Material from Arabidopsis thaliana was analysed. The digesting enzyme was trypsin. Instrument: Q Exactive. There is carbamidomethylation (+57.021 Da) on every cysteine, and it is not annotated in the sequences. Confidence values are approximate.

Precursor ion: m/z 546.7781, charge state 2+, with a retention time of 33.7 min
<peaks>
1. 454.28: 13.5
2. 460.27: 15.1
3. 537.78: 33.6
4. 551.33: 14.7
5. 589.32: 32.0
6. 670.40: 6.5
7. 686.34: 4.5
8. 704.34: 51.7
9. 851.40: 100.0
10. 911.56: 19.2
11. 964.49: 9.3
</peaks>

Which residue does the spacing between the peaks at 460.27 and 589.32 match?
Peak-to-peak difference 129.05; matches glutamate (E), residue mass 129.04.

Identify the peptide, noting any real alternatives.
1. QIFDEVWR | very strong

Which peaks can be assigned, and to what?
y3	460.27
y4	589.32
y5	704.34
y6	851.40
y7	964.49
y5-H2O	686.34
parent-H2O^2+	537.78

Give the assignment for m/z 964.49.
m/z 964.49 is labelled y7, which refers to the last 7 residues (IFDEVWR), charge 1+.

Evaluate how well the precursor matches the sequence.
m/z calculated: 546.7773. Resulting error: +1.5 ppm.

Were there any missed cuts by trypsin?
There are none.